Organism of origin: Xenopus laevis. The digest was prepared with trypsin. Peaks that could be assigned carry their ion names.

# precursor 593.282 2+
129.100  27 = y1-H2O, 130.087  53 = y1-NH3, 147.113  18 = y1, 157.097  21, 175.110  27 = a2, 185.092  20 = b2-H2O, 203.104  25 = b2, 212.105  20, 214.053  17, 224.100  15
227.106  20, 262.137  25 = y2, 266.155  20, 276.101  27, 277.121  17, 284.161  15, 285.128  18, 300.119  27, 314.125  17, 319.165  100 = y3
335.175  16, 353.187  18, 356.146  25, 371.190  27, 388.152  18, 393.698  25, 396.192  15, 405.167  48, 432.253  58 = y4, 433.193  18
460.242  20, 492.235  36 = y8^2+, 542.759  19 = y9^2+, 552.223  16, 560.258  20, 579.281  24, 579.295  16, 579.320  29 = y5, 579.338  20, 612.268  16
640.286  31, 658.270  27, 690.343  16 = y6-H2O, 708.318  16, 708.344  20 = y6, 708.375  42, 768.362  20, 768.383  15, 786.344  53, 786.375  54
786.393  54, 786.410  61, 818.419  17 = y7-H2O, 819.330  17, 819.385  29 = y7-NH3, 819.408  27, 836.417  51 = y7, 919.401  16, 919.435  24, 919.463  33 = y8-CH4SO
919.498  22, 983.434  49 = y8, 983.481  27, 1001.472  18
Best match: TTM[Oxidation]QEFLGDK
Reliability: high
Next best: none close
Mods: oxidation on M3
Molecular formula: C50H80N12O19S
Calculated monoisotopic mass: 1184.5383 Da
Cleavages seen: 9 of 9
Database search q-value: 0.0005
Observed mass: 1184.549 Da